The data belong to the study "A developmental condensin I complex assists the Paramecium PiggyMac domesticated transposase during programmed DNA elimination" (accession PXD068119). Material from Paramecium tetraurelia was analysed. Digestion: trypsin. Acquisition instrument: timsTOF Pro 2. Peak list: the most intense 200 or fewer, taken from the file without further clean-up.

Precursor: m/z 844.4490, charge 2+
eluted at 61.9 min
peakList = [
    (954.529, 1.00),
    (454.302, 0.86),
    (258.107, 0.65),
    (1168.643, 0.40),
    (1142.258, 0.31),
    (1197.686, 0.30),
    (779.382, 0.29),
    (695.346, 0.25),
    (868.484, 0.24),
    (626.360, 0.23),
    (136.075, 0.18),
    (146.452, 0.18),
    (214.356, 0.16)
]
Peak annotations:
454.302: y4
626.360: y5 +D[Carbamidomethyl]
954.529: y8 +SQI
1168.643: y10 +TL
258.107: b2 +QE
136.075: imm. Y
Peptide: QEVYTLSQID[Carbamidomethyl]PPIK (low)
Measured neutral mass: 1686.883 Da